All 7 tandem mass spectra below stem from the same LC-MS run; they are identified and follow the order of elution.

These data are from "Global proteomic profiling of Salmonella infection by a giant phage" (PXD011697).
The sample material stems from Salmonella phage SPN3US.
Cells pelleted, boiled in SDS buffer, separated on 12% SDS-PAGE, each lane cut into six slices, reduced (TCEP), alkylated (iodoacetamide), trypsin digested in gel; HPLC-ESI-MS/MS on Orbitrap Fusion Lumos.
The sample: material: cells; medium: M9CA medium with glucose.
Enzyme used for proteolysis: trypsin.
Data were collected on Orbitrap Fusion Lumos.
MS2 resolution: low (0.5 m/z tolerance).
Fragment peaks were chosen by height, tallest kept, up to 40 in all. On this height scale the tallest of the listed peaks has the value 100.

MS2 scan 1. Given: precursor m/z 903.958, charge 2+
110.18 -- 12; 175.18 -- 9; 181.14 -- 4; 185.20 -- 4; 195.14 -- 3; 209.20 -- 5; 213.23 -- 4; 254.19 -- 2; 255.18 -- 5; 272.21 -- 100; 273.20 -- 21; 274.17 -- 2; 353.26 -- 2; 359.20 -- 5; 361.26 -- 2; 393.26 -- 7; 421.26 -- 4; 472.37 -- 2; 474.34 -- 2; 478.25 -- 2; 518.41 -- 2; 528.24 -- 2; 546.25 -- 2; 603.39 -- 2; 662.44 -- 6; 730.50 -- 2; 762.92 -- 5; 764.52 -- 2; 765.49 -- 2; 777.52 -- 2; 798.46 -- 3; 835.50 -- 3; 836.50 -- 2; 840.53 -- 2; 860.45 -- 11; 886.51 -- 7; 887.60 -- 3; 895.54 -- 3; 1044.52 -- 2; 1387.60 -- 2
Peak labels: 175.18 -> y1; 272.21 -> y2; 213.23 -> b2; 421.26 -> b4; 478.25 -> b5; 764.52 -> b8; 835.50 -> b9; 603.39 -> b12++; 254.19 -> y2-H2O; 255.18 -> y2-NH3; 195.14 -> b2-H2O; 185.20 -> a2; 393.26 -> a4; 110.18 -> imm(H)
Best hit: IVAHGSAQALQENTDPR, near certain, 99%
PTMs: none
Calculated monoisotopic mass: 1805.9020 Da
Cleavages seen: 8 of 16

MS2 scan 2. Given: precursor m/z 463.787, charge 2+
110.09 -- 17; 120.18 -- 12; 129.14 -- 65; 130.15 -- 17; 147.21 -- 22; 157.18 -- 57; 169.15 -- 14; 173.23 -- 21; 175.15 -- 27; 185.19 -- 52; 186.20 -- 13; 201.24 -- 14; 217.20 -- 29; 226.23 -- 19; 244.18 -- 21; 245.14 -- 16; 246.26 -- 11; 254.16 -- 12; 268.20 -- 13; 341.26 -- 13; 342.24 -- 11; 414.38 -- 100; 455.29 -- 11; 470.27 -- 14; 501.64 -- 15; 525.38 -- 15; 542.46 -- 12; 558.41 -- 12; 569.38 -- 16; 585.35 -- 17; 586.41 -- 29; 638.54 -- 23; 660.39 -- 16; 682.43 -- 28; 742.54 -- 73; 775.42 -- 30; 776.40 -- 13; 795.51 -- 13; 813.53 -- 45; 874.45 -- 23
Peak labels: 147.21 -> y1; 246.26 -> y2; 414.38 -> y4; 542.46 -> y5; 742.54 -> y7; 813.53 -> y8; 185.19 -> b2; 129.14 -> y1-H2O; 525.38 -> y5-NH3; 795.51 -> y8-H2O; 254.16 -> b3-H2O; 157.18 -> a2; 244.18 -> a3
Best hit: IASLQPAVK, near certain, 99%
PTMs: none
Calculated monoisotopic mass: 925.5597 Da
Cleavages seen: 6 of 8

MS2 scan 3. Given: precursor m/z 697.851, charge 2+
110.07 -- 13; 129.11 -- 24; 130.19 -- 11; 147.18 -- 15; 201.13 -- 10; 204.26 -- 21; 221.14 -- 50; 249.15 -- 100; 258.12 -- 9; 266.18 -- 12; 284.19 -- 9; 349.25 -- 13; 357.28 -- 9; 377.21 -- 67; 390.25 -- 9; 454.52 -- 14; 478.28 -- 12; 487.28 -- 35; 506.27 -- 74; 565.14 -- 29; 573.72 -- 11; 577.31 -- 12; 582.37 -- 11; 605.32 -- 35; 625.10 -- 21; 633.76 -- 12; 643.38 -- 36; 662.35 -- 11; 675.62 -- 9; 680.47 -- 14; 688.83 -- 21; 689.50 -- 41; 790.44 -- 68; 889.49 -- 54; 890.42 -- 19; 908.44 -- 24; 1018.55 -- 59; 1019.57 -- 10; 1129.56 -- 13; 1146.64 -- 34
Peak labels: 147.18 -> y1; 204.26 -> y2; 390.25 -> y3; 487.28 -> y4; 643.38 -> y5; 790.44 -> y6; 889.49 -> y7; 1018.55 -> y8; 1146.64 -> y9; 249.15 -> b2; 377.21 -> b3; 506.27 -> b4; 605.32 -> b5; 908.44 -> b7; 625.10 -> b10++; 129.11 -> y1-H2O; 1129.56 -> y9-NH3; 221.14 -> a2; 349.25 -> a3; 478.28 -> a4; 577.31 -> a5; 688.83 -> prec-H2O++; 110.07 -> imm(H); 1019.57 -> y8 13C
Best hit: (-17.03)-QHQEVFRPWGK, near certain, 99%
PTMs: cyclisation to pyroglutamate on the N-terminus
Calculated monoisotopic mass: 1393.6891 Da
Cleavages seen: 9 of 10

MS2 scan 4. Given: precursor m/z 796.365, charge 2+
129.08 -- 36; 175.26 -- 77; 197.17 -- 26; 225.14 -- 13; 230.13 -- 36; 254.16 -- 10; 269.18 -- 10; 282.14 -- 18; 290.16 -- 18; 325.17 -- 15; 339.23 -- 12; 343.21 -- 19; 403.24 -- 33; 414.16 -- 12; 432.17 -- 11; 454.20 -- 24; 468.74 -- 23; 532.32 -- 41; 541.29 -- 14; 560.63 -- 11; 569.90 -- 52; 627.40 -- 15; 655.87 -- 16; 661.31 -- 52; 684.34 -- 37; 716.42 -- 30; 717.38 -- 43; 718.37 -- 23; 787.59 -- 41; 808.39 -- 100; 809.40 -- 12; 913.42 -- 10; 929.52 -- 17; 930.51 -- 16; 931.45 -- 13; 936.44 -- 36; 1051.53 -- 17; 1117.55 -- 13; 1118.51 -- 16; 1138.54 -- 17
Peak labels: 175.26 -> y1; 290.16 -> y2; 403.24 -> y3; 532.32 -> y4; 661.31 -> y5; 808.39 -> y6; 936.44 -> y7; 468.74 -> y7++; 1051.53 -> y8; 1138.54 -> y9; 569.90 -> y9++; 627.40 -> y10++; 655.87 -> y11++; 684.34 -> y12++; 225.14 -> b2; 282.14 -> b3; 339.23 -> b4; 454.20 -> b5; 541.29 -> b6; 931.45 -> b9; 913.42 -> b9-H2O; 197.17 -> a2; 254.16 -> a3; 787.59 -> prec-H2O++; 809.40 -> y6 13C
Best hit: (-17.03)-QIGGDSDKFEELDR, near certain, 99%
PTMs: cyclisation to pyroglutamate on the N-terminus
Calculated monoisotopic mass: 1590.7162 Da
Cleavages seen: 12 of 13

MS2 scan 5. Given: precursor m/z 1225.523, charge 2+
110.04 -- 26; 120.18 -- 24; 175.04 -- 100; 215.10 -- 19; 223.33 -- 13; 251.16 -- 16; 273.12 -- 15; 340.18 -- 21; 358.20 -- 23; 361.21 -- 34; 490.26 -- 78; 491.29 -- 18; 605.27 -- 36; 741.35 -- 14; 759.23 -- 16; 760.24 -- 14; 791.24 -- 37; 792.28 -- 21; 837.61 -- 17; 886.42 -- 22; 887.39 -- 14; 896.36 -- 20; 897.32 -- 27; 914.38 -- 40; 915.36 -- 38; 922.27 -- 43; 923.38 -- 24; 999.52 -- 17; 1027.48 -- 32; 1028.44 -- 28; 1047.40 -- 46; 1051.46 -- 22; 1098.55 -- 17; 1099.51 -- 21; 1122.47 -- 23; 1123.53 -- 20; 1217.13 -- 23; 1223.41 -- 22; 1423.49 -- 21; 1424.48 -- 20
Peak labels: 175.04 -> y1; 361.21 -> y3; 490.26 -> y4; 605.27 -> y5; 791.24 -> y7; 922.27 -> y8; 1051.46 -> y9; 1122.47 -> y10; 1223.41 -> y11; 1423.49 -> y13; 837.61 -> y15++; 1047.40 -> y19++; 358.20 -> b3; 914.38 -> b8; 1027.48 -> b9; 1098.55 -> b10; 273.12 -> y2-NH3; 340.18 -> b3-H2O; 759.23 -> b7-H2O; 896.36 -> b8-H2O; 897.32 -> b8-NH3; 215.10 -> a2; 886.42 -> a8; 999.52 -> a9; 110.04 -> imm(H); 120.18 -> imm(F); 491.29 -> y4 13C; 792.28 -> y7 13C; 923.38 -> y8 13C; 1123.53 -> y10 13C; 1424.48 -> y13 13C
Best hit: EIDFGNTHLAETAEMGEDEADR, near certain, 99%
PTMs: none
Calculated monoisotopic mass: 2449.0340 Da
Cleavages seen: 14 of 21

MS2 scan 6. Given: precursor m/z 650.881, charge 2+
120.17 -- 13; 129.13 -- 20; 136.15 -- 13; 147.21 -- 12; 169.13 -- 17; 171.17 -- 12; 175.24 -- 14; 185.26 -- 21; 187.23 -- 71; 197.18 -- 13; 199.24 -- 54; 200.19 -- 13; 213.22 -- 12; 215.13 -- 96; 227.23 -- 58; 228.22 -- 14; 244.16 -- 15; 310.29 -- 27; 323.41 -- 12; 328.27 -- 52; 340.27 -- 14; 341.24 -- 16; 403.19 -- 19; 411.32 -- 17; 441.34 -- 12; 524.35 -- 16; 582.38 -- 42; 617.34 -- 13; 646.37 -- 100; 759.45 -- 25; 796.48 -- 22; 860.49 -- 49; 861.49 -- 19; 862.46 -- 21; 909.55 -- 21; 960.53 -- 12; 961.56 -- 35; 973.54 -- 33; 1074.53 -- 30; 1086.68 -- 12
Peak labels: 147.21 -> y1; 244.16 -> y2; 646.37 -> y6; 759.45 -> y7; 860.49 -> y8; 973.54 -> y9; 1086.68 -> y10; 215.13 -> b2; 328.27 -> b3; 441.34 -> b4; 129.13 -> y1-H2O; 197.18 -> b2-H2O; 310.29 -> b3-H2O; 524.35 -> b5-H2O; 187.23 -> a2; 861.49 -> y8 13C
Best hit: TLILTLPSAM(+15.99)PK, near certain, 99%
PTMs: oxidation on M10
Calculated monoisotopic mass: 1299.7472 Da
Cleavages seen: 7 of 11

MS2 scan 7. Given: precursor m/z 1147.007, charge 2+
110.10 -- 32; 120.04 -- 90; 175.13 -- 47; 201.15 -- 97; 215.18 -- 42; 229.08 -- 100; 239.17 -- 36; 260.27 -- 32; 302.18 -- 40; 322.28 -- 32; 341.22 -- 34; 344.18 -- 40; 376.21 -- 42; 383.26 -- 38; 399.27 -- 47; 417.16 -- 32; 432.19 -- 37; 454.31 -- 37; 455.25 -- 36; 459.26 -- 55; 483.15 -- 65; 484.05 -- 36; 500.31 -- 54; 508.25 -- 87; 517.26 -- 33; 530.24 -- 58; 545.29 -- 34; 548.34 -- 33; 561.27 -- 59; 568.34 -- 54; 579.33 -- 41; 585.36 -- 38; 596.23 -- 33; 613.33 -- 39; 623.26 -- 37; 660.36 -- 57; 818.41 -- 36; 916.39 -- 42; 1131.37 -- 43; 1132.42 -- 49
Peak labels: 175.13 -> y1; 322.28 -> y2; 508.25 -> y3; 623.26 -> y4; 1131.37 -> y8; 229.08 -> b2; 376.21 -> b3; 548.34 -> b5; 459.26 -> b4-H2O; 530.24 -> b5-H2O; 201.15 -> a2; 120.04 -> imm(F)
Best hit: DLFTATAGDNGVSEYEDWFR, very likely, 90%
PTMs: none
Calculated monoisotopic mass: 2291.9971 Da
Cleavages seen: 8 of 19